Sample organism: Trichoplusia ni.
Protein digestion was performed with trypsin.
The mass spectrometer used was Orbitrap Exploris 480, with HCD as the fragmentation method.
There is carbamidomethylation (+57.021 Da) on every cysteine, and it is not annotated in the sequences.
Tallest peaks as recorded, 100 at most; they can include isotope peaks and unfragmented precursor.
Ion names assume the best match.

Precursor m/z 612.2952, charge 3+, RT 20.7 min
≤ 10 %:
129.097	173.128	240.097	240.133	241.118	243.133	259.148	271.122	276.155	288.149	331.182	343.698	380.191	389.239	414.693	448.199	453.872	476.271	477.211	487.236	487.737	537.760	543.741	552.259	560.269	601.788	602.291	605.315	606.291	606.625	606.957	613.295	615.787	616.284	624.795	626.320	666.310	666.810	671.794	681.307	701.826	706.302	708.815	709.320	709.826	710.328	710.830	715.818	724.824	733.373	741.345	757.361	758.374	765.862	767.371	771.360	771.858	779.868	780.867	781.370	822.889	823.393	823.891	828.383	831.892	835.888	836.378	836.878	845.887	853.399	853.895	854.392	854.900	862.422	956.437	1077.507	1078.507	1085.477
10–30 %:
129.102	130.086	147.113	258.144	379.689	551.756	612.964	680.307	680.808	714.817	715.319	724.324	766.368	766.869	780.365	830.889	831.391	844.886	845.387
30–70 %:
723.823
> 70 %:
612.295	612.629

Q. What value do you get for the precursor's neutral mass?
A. 1833.864 Da, the result of (m/z minus 1.00728) times 3.

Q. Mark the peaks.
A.
- precursor+++, 612.295
- precursor+++ isotope, 612.629
- b12++, 723.823
- b14++, 844.886
- precursor+++ 2nd isotope, 612.964
- b11++, 680.307
- b6++, 379.689
- b14++ isotope, 845.387
- y1, 147.113
- b12++ isotope, 724.324
- b13++, 780.365
- y1-NH3, 130.086
- y1-H2O, 129.102
- b12-H2O++, 714.817
- y2-H2O, 258.144
- b11++ isotope, 680.808
- b12-H2O++ isotope, 715.319
- b9++, 551.756
- precursor-NH3+++, 606.625
- b13++ isotope, 780.867
- b10++, 615.787
- y2, 276.155
- b6++ isotope, 380.191
- precursor-H2O+++, 606.291
- b14++ 2nd isotope, 845.887
- b10++ isotope, 616.284
- b9++ isotope, 552.259
- y9, 1077.507
- b12++ 2nd isotope, 724.824
- b8++, 487.236
- b6, 758.374
- b11++ 2nd isotope, 681.307
- y4, 476.271
- precursor-NH3+++ isotope, 606.957
- b11-NH3++, 671.794
- b13-NH3++, 771.858
- y3, 389.239
- b14-NH3++, 836.378
- b6-NH3, 741.345
- b12-H2O++ 2nd isotope, 715.818
- b13-H2O++, 771.360
- y5, 605.315
- y13-NH3++, 765.862
- b8++ isotope, 487.737
- b7-NH3, 828.383
- b14-H2O++, 835.888
- precursor+++ 3rd isotope, 613.295
- b2, 288.149
- b9-NH3, 1085.477
- b7-NH3++, 414.693
- b14-NH3++ isotope, 836.878
- b13++ 2nd isotope, 781.370
- b5-NH3, 626.320
- internal-LE, 243.133
- b2-NH3, 271.122
- y6, 733.373
- b8-NH3, 956.437
- y9 isotope, 1078.507
- y2-H2O isotope, 259.148
- y12-NH3++, 701.826
- y7, 862.422

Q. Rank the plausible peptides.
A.
1. MRQRADSQEQESLEK | 99%

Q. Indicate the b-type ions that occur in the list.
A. b2, b6, b8, b9, b10, b11, b12, b13 and b14.

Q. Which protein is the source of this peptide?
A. Engulfment and cell motility protein 1 (LOC113497273, A0A7E5VW33), residues 324 to 338.